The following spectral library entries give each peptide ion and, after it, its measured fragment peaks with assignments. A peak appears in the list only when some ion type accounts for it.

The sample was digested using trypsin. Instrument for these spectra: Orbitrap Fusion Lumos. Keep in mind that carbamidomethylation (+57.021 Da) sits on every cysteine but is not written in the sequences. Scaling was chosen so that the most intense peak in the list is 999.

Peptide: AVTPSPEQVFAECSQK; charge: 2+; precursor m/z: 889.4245
- 1322.60 | 999 (y11)
- 869.38 | 790 (y7)
- 171.11 | 450 (b2)
- 968.45 | 400 (y8)
- 722.31 | 392 (y6)
- 355.16 | 389 (internal PEQ)
- 143.12 | 340 (a2)
- 522.23 | 302 (y4)
- 1096.50 | 291 (y9)
- 1506.68 | 244 (y13)
- 199.11 | 222 (internal TP)
- 651.28 | 218 (y5)
- 227.10 | 197 (internal PE)
- 1409.64 | 182 (y12)
- 272.16 | 179 (b3)
- 185.09 | 170 (internal PS)
- 157.10 | 148 (internal PS-CO)
- 362.20 | 146 (y3)
- 1225.55 | 145 (y10)
- 454.23 | 131 (internal PEQV)
- 753.84 | 122 (y13(2+))
- 1079.48 | 103 (y9-NH3)
- 1607.74 | 102 (y14)
- 286.14 | 74 (internal TPS)
- 638.31 | 70 (internal PSPEQV)
- 653.30 | 69 (y11-NH3(2+))
- 258.14 | 60 (y2-NH3)
- 147.11 | 60 (y1)
- 411.18 | 57 (internal PSPE)
- 705.31 | 56 (y12(2+))
- 129.10 | 56 (y1-H2O)
- 672.33 | 54 (internal PEQVFA)
- 228.13 | 52 (internal QV)
- 442.19 | 49 (internal SPEQ)
- 268.13 | 42 (internal TPS-H2O)
- 167.08 | 42 (internal PS-H2O)
- 633.26 | 41 (y5-H2O)
- 275.17 | 41 (y2)
- 257.16 | 36 (y2-H2O)
- 181.10 | 33 (internal TP-H2O)
- 254.15 | 32 (b3-H2O)
- 101.07 | 32 (imm Q)
- 120.08 | 30 (imm F)
- 652.80 | 30 (y11-H2O(2+))
- 376.13 | 30 (internal CSQ)
Chance of being right: 0.99

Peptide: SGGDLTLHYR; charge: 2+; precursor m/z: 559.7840
- 689.37 | 999 (y5)
- 588.32 | 500 (y4)
- 475.24 | 473 (y3)
- 317.11 | 408 (b4)
- 1118.55 | 362 (precursor)
- 974.50 | 344 (y8)
- 802.45 | 337 (y6)
- 1031.52 | 251 (y9)
- 338.18 | 249 (y2)
- 917.48 | 218 (y7)
- 145.06 | 205 (b2)
- 175.12 | 142 (y1)
- 202.08 | 132 (b3)
- 401.73 | 87 (y6(2+))
- 513.23 | 81 (b6-H2O)
- 117.07 | 80 (a2)
- 230.08 | 75 (internal GGD)
- 430.19 | 59 (b5)
- 1013.52 | 55 (y9-H2O)
- 672.35 | 48 (y5-NH3)
- 784.45 | 47 (y6-H2O)
- 458.21 | 45 (y3-NH3)
- 781.38 | 43 (b8)
- 956.49 | 42 (y8-H2O)
- 531.24 | 41 (b6)
- 299.10 | 41 (b4-H2O)
- 201.12 | 39 (internal DL-CO)
- 412.18 | 35 (b5-H2O)
- 110.07 | 28 (imm H)
- 215.14 | 27 (internal LT)
- 753.39 | 27 (a8)
- 626.31 | 27 (b7-H2O)
- 343.16 | 26 (internal GGDL)
- 671.36 | 25 (y5-H2O)
- 301.13 | 23 (internal HY)
- 352.20 | 23 (internal TLH)
- 187.14 | 20 (internal LT-CO)
- 571.30 | 20 (y4-NH3)
- 136.08 | 19 (imm Y)
- 184.07 | 18 (b3-H2O)
- 321.15 | 17 (y2-NH3)
- 251.15 | 15 (internal LH)
- 286.14 | 15 (internal GDL)
- 229.12 | 13 (internal DL)
Chance of being right: 0.99